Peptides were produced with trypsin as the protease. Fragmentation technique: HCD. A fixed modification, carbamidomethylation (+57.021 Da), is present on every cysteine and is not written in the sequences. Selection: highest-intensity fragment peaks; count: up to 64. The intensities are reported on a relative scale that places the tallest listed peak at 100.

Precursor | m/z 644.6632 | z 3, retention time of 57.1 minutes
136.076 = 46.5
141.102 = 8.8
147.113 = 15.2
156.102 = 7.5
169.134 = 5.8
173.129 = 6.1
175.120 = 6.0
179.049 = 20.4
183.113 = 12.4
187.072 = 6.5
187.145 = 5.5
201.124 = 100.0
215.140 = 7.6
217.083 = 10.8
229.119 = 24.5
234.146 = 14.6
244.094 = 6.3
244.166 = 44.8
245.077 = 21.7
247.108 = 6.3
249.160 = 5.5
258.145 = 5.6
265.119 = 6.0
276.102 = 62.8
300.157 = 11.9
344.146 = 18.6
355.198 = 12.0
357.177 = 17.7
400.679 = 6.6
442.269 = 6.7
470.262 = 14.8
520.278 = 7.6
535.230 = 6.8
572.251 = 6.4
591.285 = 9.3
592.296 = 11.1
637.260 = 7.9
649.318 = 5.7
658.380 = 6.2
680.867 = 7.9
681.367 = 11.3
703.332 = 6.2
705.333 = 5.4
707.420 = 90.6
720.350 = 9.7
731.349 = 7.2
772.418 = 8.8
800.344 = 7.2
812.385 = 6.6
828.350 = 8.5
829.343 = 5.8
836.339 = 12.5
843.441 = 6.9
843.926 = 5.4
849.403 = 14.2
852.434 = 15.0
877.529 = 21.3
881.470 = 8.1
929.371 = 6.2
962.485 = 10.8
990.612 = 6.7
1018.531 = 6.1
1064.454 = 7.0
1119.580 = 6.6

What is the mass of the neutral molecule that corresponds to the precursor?
The m/z less the proton mass (1.00728), all multiplied by 3, is 1930.968 Da.

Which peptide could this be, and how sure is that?
DIDEVLQTHTVFSNVSK
Certainty: near certain, 99%

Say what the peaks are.
- y1, 147.113
- a2, 201.124
- b2, 229.119
- y2, 234.146
- b3, 344.146
- VLQT internal, 442.269
- EVLQ internal, 470.262
- b5, 572.251
- y12++, 680.867
- y6, 681.367
- y15-H2O++, 843.441
- y15-NH3++, 843.926
- y15++, 852.434
- y8, 881.470
- y9, 1018.531
- y10, 1119.580